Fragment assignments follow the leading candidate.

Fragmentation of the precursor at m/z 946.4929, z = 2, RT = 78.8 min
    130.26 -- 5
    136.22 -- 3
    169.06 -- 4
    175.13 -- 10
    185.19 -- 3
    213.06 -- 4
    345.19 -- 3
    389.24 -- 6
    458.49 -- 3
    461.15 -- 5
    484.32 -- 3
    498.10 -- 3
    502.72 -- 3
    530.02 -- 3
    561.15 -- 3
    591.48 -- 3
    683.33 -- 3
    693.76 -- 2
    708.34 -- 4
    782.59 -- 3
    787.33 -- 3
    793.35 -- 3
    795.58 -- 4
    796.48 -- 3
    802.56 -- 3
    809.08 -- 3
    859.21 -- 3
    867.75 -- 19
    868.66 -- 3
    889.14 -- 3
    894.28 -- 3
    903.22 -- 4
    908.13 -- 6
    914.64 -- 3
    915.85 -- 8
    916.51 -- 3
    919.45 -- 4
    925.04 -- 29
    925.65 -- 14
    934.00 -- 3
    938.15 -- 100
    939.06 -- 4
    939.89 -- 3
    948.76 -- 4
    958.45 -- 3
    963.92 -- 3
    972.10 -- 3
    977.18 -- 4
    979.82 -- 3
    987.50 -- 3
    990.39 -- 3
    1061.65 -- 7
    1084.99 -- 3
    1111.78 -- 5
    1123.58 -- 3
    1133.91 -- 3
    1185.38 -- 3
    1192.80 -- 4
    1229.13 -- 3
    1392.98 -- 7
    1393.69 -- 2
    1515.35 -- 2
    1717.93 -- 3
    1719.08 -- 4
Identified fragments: 175.13: y1+ | 795.58: y8-H2O+ | 867.75: y16++ | 914.64: y9+ | 1192.80: b10+ | 1392.98: y13+ | 1717.93: b16+
Proposed sequence: (carb)-DRGQPFSFTIGAGQVIR
P(correct): 0.25

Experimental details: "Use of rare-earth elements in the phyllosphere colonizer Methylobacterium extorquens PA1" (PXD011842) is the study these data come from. Sample organism: Methylorubrum extorquens PA1. Sample details: strain: PA1; material: bacterial cells. The enzyme used for digestion was trypsin. Instrument and fragmentation method: Orbitrap Fusion, HCD. Fragment masses are of low resolution, good to about 0.5 m/z.